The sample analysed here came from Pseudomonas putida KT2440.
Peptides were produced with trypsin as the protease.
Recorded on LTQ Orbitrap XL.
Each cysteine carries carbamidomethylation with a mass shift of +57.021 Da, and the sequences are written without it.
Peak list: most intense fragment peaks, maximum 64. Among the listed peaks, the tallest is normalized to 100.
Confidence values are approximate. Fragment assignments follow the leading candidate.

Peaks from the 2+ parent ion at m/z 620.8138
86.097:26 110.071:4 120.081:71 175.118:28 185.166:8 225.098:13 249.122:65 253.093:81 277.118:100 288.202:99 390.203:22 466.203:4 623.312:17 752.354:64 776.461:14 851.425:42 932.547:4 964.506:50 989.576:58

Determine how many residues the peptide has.
Residues: 10.

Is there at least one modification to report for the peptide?
Modifications to report: none.

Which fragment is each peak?
175.118  y(1) +R
623.312  y(5)
752.354  y(6) +E
851.425  y(7) +V
964.506  y(8) +L
277.118  b(2) +FE
390.203  b(3) +L
249.122  a(2)
86.097  immonium L/I
120.081  immonium F

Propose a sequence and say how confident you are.
  FELVETFAER (near certain, 99%)
Probable second peptide in the scan: DHGGVIFLDIR, charge 2, m/z 621.34; its peaks: b(2) 253.093, y(2) 288.202, b(5) 466.203, y(6) 776.461, y(8) 932.547, y(9) 989.576